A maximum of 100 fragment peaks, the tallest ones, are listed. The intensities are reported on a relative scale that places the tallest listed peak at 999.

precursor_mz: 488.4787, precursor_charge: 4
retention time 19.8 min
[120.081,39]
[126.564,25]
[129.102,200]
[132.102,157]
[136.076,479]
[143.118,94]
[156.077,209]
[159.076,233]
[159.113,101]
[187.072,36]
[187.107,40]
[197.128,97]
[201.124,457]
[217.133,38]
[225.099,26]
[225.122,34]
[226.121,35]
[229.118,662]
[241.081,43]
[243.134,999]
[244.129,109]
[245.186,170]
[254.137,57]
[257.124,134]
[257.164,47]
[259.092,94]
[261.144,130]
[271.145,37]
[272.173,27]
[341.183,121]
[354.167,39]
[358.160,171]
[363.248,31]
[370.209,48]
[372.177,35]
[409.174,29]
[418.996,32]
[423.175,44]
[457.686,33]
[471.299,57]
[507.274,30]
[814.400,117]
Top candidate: DAYKDDHSVGIENHITH
Estimated confidence: highly likely, 90%
Other possibilities: none
Chemical formula: C83H123N25O30; Precursor mass error: -0.5 ppm; Explained intensity: 25%; Bond coverage: 6 of 16; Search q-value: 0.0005; Precursor neutral mass: 1949.886 Da; Peptide ends: one end was not made by the enzyme; Residues the ladder does not order: D1-A2, Y3-H7, S8-N13
Marked peaks:
- 156.08: y1
- 257.12: y2
- 370.21: y3
- 254.14: y4 2+
- 187.07: b2
- 423.18: b7 2+
- 457.69: b8-H2O 2+
- 159.08: a2
- 226.12: int. SVG-H2O
- 244.13: int. SVG
- 136.08: Imm-Y

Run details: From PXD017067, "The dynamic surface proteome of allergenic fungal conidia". Live conidia washed in ammonium bicarbonate, shaved with trypsin for 5 min, filtered and dried; secreted proteins purified by C4 SPE and digested. Nano-RSLC C18 reversed-phase, Q Exactive Plus/HF, positive mode, Top10 DDA with HCD. Recorded for this sample: material: resting conidia. Digested with trypsin.